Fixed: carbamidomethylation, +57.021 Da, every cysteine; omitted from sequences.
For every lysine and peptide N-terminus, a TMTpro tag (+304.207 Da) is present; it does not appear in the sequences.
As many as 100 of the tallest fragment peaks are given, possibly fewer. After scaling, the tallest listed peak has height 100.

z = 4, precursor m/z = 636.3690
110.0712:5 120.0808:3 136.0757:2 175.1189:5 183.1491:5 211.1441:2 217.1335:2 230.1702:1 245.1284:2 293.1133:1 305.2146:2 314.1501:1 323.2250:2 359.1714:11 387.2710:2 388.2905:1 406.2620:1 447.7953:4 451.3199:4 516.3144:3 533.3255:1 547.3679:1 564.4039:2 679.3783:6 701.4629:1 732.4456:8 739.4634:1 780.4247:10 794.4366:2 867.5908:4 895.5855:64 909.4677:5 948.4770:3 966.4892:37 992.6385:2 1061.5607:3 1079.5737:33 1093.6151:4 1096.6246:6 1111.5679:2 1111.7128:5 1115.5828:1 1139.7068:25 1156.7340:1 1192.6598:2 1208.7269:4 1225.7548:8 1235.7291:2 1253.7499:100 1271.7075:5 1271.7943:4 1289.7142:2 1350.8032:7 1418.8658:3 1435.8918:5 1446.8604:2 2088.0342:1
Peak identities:
mz,ion
175.12,y1+
387.27,y3+
516.31,y4+
679.38,y5+
780.42,y6+
909.47,y7+
966.49,y8+
1079.57,y9+
1192.66,y10+
1289.71,y11+
406.26,b1+
895.59,b3+
992.64,b4+
1139.71,b5+
1253.75,b6+
1350.80,b7+
732.45,b8++
948.48,y8-H2O+
1061.56,y9-H2O+
1271.71,y11-H2O+
1235.73,b6-H2O+
1446.86,b8-NH3+
867.59,a3+
1111.71,a5+
1225.75,a6+
183.15,int. PL-CO
211.14,int. PL
217.13,int. PF-CO
245.13,int. PF
293.11,int. YE
359.17,int. PFN
120.08,Imm-F
136.08,Imm-Y
305.21,intact tag
Candidate peptides: {"TGKPFNPLLGETYELVR": "99%"}
Modified residues: only the fixed ones
Mass error: +0.7 ppm
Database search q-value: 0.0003
Protein: Oxysterol-binding protein-related protein 1 (Osbpl1a, Q8K4M9)
Location: 621-637
Organism: Rattus norvegicus
Order not shown by the fragments: G2-K3, L15-V16

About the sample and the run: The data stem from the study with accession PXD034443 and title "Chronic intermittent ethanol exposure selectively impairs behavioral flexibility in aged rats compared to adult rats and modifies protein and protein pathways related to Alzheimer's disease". Material from Rattus norvegicus was analysed. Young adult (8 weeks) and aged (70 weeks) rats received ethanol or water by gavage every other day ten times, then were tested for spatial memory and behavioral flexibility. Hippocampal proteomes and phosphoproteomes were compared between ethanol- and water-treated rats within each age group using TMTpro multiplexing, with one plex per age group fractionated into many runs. Recorded for this sample: material: hippocampus; time: aged (70 weeks old at start); tmt mix: ethanol gavage and water gavage rats; fraction: 13. Digestion: trypsin. Source instrument: Q Exactive HF.